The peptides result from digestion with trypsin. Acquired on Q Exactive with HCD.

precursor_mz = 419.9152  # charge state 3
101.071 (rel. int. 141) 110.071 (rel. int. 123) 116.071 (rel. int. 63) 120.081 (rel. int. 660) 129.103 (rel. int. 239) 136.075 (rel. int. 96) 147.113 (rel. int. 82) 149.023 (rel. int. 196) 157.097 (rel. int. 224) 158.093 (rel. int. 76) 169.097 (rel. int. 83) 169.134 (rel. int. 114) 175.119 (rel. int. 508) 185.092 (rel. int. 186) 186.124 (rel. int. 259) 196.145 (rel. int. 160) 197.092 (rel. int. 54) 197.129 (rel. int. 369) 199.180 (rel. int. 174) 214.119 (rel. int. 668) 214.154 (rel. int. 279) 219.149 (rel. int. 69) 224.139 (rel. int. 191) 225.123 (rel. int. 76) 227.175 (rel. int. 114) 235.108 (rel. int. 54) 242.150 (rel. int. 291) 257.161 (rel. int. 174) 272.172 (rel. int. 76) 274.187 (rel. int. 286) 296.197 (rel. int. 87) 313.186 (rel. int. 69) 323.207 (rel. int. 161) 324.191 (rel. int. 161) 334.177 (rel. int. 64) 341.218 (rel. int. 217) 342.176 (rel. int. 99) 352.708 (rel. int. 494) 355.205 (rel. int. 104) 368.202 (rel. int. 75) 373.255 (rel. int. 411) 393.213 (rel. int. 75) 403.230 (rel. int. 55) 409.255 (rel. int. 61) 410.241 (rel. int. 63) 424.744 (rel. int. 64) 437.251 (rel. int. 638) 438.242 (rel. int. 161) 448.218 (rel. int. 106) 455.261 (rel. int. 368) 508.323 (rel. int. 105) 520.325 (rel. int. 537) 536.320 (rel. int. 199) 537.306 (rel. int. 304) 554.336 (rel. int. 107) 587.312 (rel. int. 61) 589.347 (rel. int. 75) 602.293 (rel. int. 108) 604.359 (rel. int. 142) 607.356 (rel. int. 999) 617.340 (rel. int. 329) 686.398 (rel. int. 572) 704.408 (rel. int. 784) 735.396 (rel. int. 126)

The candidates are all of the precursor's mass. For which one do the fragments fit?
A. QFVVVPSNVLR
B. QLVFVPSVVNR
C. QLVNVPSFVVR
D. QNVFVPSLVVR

C; QLVNVPSFVVR. Matched b and y ions: 1 for A, 3 for B, 10 for C and 5 for D.

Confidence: high
Peaks accounted for: {"y5": 607.356, "y6": 704.408, "int VN": 214.119, "F immonium": 120.081, "b4-18": 437.251, "y6-18": 686.398, "y4": 520.325, "y1": 175.119, "y6^2": 352.708, "y3": 373.255, "int VP": 197.129, "b4": 455.261, "b5-17": 537.306, "b2": 242.150, "y2": 274.187, "a2": 214.154, "int VN-28": 186.124, "int PS-28": 157.097, "b3": 341.218, "b5-18": 536.320, "b2-18": 224.139, "int PS": 185.092, "y2-17": 257.161, "b3-17": 324.191, "b3-18": 323.207, "a1": 101.071, "int VP-28": 169.134, "y1-17": 158.093, "b2-17": 225.123, "y5-18": 589.347, "int VNV": 313.186, "int SFV": 334.177, "int VNVP": 410.241, "int SF": 235.108}